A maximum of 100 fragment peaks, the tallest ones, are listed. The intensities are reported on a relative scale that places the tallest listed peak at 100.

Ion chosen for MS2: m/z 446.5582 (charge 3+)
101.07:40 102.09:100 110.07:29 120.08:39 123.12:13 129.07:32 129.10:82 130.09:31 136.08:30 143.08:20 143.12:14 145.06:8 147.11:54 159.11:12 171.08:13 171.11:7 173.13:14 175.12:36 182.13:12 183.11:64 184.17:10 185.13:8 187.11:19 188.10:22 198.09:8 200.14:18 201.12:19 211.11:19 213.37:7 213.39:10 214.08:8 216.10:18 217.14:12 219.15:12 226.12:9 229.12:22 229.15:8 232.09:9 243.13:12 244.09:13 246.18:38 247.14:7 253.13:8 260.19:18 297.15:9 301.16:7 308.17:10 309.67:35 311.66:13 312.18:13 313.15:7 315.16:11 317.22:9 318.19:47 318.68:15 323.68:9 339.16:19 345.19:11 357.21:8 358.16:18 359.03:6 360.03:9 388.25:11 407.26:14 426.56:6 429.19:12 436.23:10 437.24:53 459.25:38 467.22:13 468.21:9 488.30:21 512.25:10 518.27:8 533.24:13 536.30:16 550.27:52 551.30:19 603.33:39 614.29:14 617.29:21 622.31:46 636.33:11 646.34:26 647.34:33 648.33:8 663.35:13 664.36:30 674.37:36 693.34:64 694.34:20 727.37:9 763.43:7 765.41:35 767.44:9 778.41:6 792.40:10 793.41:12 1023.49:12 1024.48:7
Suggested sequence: NTVSGSVAYFHR (0.99)
Formula: C59H88N18O18
Theoretical neutral mass: 1336.6524 Da
Explained intensity: 21%
Stretches of unproven order: N1-T2, S4-S6
Peak labels: 110.07 [imm. H] | 120.08 [imm. F] | 136.08 [imm. Y] | 175.12 [y1] | 188.10 [a2] | 198.09 [b2-H2O] | 214.08 [internal SGS-H2O] | 216.10 [b2] | 232.09 [internal SGS] | 297.15 [b3-H2O] | 311.66 [y4²⁺] | 312.18 [y2] | 315.16 [b3] | 459.25 [y3] | 512.25 [y9²⁺] | 622.31 [y4] | 693.34 [y5] | 792.40 [y6] | 1023.49 [y9]

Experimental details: Organism: Maribacter sp. MAR_2009_72. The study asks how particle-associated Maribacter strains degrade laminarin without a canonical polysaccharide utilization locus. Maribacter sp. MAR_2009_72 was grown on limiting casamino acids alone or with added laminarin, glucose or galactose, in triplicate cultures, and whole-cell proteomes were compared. Sample conditions: strain: MAR_2009_72 (DSM 29384); material: cells; medium: HaHa_100V with 0.3 g/L casamino acids; treatment: galactose; dose: 2 g/L; time: harvest at OD600 0.25. For digestion, trypsin was used. Run on Q Exactive HF, fragmented with HCD.